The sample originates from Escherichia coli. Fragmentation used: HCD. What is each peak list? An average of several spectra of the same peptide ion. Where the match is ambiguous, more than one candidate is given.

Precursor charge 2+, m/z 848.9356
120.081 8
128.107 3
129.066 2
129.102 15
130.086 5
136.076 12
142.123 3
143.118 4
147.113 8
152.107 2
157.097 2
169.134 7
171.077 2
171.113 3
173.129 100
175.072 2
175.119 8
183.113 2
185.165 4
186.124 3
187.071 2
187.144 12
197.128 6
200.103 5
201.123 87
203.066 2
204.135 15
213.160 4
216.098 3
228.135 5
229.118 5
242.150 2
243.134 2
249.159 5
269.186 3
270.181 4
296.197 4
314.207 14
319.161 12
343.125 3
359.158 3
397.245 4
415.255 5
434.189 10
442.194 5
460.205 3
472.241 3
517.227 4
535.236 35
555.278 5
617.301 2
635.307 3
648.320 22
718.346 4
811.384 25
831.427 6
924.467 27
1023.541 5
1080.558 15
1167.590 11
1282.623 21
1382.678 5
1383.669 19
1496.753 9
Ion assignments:
147.113,y(1)
204.135,y(2)
319.161,y(3)
434.189,y(4)
535.236,y(5)
648.320,y(6)
811.384,y(7)
924.467,y(8)
1023.541,y(9)
1080.558,y(10)
1167.590,y(11)
1282.623,y(12)
1383.669,y(13)
1496.753,y(14)
201.123,b(2)
314.207,b(3)
415.255,b(4)
129.102,y(1)-H2O
130.086,y(1)-NH3
186.124,y(2)-H2O
517.227,y(5)-H2O
183.113,b(2)-H2O
296.197,b(3)-H2O
397.245,b(4)-H2O
173.129,a(2)
157.097,int GV
175.072,int N(deam)S-CO
185.165,int VL-CO
203.066,int N(deam)S
213.160,int VL
270.181,int GVL
359.158,int N(deam)SGV
136.076,imm(Y)
Proposed sequence: TVLTN(deam)SGVLYITDDGK, 99%
Modified residues: deamidation on N5; Chemical formula: C74H121N17O28; Matched intensity: 80%; Protein's organism: Escherichia coli